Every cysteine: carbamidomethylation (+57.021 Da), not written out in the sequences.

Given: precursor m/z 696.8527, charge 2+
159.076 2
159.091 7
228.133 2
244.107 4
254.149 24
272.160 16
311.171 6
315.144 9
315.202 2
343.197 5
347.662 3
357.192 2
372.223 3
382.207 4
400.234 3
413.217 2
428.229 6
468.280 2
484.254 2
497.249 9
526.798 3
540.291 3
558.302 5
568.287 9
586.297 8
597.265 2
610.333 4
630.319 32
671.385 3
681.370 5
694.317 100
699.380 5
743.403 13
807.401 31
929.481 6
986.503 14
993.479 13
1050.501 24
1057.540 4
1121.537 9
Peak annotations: y5 (597.265) | y6 (694.317) | y6++ (347.662) | y7 (807.401) | y8 (993.479) | y9 (1050.501) | y10 (1121.537) | b2 (159.076) | b3 (272.160) | b4 (343.197) | b6 (586.297) | b7 (699.380) | y6-CH4SO (630.319) | y7-CH4SO (743.403) | y8-CH4SO (929.481) | y9-CH4SO (986.503) | y10-CH4SO (1057.540) | b3-H2O (254.149) | b5-H2O (382.207) | b6-H2O (568.287) | b7-H2O (681.370) | a4 (315.202) | a6 (558.302) | a7 (671.385) | internal GW (244.107) | internal AGW (315.144) | internal GWL (357.192) | internal LAGW (428.229) | internal WLPS (484.254) | imm. W (159.091)
Proposed sequence: ASLAGWLPSSM(+15.99)TR
Match confidence: high
Next best: none
Chemical formula: C60H97N17O19S
Calculated mass: 1391.6867 Da
Precursor error: +3.0 ppm
Intensity explained: 91%
Bonds covered: 7 of 12
Source protein: Transcription initiation factor TFIID subunit 1 (TAF1, P21675)
Protein's organism: Homo sapiens
Measured neutral mass: 1391.691 Da
Residues the ladder does not order: A1-S2, S9-R13

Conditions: Organism(s): Homo sapiens. Sample conditions: strain: HEK293T; material: cells. Protease: trypsin. Ions fragmented via HCD.